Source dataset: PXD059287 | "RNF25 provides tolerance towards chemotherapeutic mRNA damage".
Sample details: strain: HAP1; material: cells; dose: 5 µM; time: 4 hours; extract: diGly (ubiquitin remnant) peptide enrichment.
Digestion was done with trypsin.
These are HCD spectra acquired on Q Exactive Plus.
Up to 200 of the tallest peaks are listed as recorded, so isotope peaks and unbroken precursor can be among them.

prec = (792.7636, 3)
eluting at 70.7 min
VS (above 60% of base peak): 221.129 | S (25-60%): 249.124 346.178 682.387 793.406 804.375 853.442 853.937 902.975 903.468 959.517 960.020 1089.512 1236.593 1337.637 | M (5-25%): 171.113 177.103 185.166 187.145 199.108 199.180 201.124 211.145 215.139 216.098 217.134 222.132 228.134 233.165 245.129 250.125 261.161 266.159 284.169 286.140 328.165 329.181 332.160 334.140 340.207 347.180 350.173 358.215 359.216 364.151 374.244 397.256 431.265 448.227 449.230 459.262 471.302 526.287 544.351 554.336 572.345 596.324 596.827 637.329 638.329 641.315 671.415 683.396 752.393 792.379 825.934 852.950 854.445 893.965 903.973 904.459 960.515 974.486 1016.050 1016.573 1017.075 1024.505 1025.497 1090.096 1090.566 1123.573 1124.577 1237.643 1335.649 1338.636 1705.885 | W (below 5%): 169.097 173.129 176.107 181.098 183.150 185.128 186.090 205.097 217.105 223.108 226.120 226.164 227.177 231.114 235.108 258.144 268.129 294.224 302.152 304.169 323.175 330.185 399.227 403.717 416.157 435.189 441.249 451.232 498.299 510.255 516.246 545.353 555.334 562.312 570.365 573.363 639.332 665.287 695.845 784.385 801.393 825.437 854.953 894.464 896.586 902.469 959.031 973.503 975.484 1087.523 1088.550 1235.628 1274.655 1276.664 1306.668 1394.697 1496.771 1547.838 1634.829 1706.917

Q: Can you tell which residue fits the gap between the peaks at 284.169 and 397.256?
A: Gap: 113.087 | Match: leucine or isoleucine (L/I) | Residue mass: 113.084

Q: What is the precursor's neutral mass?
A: Neutral mass: 2375.269 Da; formula: (m/z − 1.00728) × 3.

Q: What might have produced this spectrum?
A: TPFLLVGTQIDLR[Label:13C(6)15N(4)]DDPSTIEK[Label:13C(6)15N(2)]
Probability correct: 0.99
Other possibilities: none

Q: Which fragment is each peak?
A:
171.113: a2
181.098: b2-H2O
199.108: b2
258.144: VGT internal
266.159: y2-H2O
268.129: PST-H2O internal
284.169: y2
286.140: PST internal
328.165: b3-H2O
346.178: b3
347.180: b3 isotope
358.215: PFL internal
359.216: PFL internal isotope
374.244: FLL internal
397.256: y3
399.227: PSTI internal
431.265: a4
441.249: b4-H2O
459.262: b4
498.299: y4
510.255: DLR[Label:13C(6)15N(4)]D internal
544.351: a5
545.353: a5 isotope
554.336: b5-H2O
555.334: b5-H2O isotope
570.365: PFLLV internal
572.345: b5
596.324: y10++
596.827: y10++ isotope
671.415: b6
682.387: y6
683.396: y6 isotope
853.442: y15++
853.937: y15++ isotope
854.445: y15++ 2nd isotope
854.953: y15++ 3rd isotope
893.965: y16-H2O++
894.464: y16-H2O++ isotope
902.975: y16++
959.517: y17++
960.020: y17++ isotope
960.515: y17++ 2nd isotope
1016.050: y18++
1306.668: y11
1705.885: y15

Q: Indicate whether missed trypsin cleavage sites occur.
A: There are none.